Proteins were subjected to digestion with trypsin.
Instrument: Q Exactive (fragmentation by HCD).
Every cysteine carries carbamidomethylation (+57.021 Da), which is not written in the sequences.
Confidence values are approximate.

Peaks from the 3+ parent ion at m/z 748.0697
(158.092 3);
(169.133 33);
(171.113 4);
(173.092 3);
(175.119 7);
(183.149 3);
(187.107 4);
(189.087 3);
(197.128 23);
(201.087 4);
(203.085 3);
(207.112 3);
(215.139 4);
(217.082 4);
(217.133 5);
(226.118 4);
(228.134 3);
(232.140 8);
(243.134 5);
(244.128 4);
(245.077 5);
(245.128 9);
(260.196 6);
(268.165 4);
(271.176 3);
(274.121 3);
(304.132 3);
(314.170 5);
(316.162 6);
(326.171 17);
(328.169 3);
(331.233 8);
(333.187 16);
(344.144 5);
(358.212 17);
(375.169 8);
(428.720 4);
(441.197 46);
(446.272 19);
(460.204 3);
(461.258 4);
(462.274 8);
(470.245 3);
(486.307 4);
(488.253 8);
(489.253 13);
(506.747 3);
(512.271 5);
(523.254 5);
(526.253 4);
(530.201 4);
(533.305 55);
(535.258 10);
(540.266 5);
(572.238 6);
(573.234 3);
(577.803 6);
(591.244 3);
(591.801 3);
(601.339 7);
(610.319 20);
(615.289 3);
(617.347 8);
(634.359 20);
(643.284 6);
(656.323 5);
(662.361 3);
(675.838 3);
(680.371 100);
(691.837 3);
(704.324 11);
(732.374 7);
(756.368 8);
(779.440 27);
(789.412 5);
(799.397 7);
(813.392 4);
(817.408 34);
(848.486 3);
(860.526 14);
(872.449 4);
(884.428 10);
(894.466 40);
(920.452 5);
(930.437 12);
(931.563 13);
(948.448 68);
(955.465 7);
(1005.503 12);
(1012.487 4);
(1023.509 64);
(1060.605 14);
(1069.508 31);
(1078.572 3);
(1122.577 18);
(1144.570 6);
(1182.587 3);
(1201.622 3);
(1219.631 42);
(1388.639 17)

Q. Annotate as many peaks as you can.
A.
* 228.134 = int. GGI
* 260.196 = y2
* 274.121 = int. AMA
* 304.132 = int. TAM
* 314.170 = int. IEA
* 331.233 = y3
* 375.169 = int. TAMA
* 462.274 = y4
* 506.747 = b11++
* 526.253 = b12-H2O++
* 530.201 = b5
* 535.258 = b12++
* 591.801 = b13++
* 615.289 = a6
* 634.359 = y6
* 643.284 = b6
* 656.323 = b14++
* 691.837 = b15++
* 756.368 = b7
* 813.392 = b8
* 848.486 = y18-NH3++
* 860.526 = y8
* 884.428 = b9
* 931.563 = y9
* 955.465 = b10
* 1005.503 = b12-CH4SO
* 1012.487 = b11
* 1060.605 = y10
* 1069.508 = b12
* 1182.587 = b13

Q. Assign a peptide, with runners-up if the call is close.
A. SM(ox)TGHLLGAAGGIEAIITAMALK
Match confidence: 98%
Runners-up: none found